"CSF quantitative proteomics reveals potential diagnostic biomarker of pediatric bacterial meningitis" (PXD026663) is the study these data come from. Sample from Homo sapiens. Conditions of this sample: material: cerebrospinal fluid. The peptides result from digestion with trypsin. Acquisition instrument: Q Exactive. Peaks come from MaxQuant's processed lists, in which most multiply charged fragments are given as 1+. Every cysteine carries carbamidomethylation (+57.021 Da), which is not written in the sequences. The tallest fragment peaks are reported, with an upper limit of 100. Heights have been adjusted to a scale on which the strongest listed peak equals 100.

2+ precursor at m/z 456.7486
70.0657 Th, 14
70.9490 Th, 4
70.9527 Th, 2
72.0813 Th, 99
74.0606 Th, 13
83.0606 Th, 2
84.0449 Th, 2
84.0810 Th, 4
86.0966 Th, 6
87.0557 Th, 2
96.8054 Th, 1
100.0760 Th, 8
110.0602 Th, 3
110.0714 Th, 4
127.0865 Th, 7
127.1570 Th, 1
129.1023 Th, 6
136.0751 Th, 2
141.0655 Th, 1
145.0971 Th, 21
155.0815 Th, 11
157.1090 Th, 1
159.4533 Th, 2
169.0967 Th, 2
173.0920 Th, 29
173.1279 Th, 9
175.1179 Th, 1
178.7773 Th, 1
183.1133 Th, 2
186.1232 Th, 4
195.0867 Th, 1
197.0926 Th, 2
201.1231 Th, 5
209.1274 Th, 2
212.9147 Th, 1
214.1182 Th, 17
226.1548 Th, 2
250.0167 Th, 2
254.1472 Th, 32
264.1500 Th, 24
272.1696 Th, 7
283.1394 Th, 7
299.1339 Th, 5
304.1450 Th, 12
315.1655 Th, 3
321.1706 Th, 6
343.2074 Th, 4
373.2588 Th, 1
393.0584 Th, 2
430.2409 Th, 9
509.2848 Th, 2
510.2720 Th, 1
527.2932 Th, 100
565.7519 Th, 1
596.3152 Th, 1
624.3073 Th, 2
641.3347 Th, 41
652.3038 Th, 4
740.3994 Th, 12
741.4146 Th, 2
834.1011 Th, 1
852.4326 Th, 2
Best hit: ATVNPSAPR, 99%
PTMs: none; Chemical formula: C38H65N13O13; Calculated mass: 911.4825 Da; Mass error: +0.2 ppm; Precursor neutral mass: 911.483 Da; Order not shown by the fragments: A1-T2
Matched peaks: 70.0657 = imm(P); 72.0813 = imm(V); 74.0606 = imm(T); 87.0557 = imm(N); 145.0971 = a2; 155.0815 = b2-H2O; 157.1090 = y1-H2O; 169.0967 = int. AP; 173.0920 = b2; 173.1279 = int. TV-CO; 175.1179 = y1; 183.1133 = int. TV-H2O; 186.1232 = int. VN-CO; 201.1231 = int. TV; 214.1182 = int. VN; 254.1472 = b3-H2O; 264.1500 = y5 2+; 272.1696 = y2; 299.1339 = int. NPS; 315.1655 = int. TVN; 321.1706 = y6 2+; 343.2074 = y3; 430.2409 = y4; 509.2848 = y5-H2O; 510.2720 = y5-NH3; 527.2932 = y5; 624.3073 = b7-NH3; 641.3347 = b7; 740.3994 = y7